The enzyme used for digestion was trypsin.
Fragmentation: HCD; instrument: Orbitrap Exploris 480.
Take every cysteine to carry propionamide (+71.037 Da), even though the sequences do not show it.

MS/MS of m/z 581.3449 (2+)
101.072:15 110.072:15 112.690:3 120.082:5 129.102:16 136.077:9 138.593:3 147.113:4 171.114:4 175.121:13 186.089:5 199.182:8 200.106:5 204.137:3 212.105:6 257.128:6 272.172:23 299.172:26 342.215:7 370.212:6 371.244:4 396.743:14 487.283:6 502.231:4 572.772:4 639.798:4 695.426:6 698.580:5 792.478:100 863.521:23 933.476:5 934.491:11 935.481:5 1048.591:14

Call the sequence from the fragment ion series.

Precursor m/z 581.3449 at 2+ works out to 1160.675 Da neutral mass.

Reading from the C-terminal end, the y series starts at water plus a proton (19.018):
y1 175.121: +156.103 = R
y2 272.172: +97.051 = P
y3 371.244: +99.072 = V
y? 695.426: +324.182 = an unresolved gap
y? 792.478: +97.052 = P
y? 863.521: +71.043 = A
y? 1048.591: +185.070 = a gap consistent with A + N, or G + Q
From the final y ion to the full peptide (MH+): 113.09 = L/I

b series, N-terminal residue first, counted from a proton (1.007):
b2 171.114: +170.107 = a gap consistent with A + V, or G + L/I
b3 299.172: +128.058 = Q
b4 370.212: +71.040 = A

The complement of y 1048.591 lies 57.02 from b 171.114: G

Putting the steps together: LGQAP<gap 324.182>VPR. This is not a full sequence. L = Leu or Ile.

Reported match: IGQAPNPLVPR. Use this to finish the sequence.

324.182 Da is NPL, whose residues add up to 324.180.
The peptide's calculated mass is 1160.667 Da.

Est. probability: 99%
Peak annotations: 101.072 Q immonium, 171.114 b2, 175.121 y1, 186.089 int GQ, 200.106 int QA, 212.105 int PN, 257.128 int GQA, 272.172 y2, 299.172 b3, 342.215 a4, 370.212 b4, 371.244 y3, 396.743 y7(2+), 695.426 y6, 792.478 y7, 863.521 y8, 1048.591 y10